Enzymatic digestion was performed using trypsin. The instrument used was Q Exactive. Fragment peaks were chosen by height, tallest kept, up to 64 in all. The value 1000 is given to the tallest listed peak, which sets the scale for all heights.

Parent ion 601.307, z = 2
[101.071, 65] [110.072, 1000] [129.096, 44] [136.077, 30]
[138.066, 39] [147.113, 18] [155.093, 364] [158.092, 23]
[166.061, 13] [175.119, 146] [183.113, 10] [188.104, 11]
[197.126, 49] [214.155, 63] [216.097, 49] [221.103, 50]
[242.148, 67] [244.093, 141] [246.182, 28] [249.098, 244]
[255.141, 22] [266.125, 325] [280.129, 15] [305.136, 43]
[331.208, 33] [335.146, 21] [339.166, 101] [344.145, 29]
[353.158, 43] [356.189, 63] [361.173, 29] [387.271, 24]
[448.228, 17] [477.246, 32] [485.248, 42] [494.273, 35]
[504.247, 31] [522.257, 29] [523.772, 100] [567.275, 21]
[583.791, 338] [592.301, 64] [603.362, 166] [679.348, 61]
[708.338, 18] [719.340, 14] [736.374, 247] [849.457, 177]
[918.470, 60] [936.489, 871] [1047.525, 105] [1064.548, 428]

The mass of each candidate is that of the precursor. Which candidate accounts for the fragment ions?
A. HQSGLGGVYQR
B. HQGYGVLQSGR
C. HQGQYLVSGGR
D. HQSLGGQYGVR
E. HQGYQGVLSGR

D, which is HQSLGGQYGVR. How many b and y ions does each candidate match? 8 for A, 4 for B, 4 for C, 11 for D and 4 for E.

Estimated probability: 0.99
Fragment matches:
175.12  y(1)
331.21  y(3)
494.27  y(4)
679.35  y(6)
736.37  y(7)
849.46  y(8)
936.49  y(9)
1064.55  y(10)
266.13  b(2)
353.16  b(3)
708.34  b(7)
158.09  y(1)-NH3
477.25  y(4)-NH3
719.34  y(7)-NH3
1047.53  y(10)-NH3
523.77  y(10)-H2O²⁺
249.10  b(2)-NH3
335.15  b(3)-H2O
448.23  b(4)-H2O
592.30  precursor-H2O²⁺
188.10  QS-CO internal
216.10  QS internal
101.07  immonium Q
110.07  immonium H
136.08  immonium Y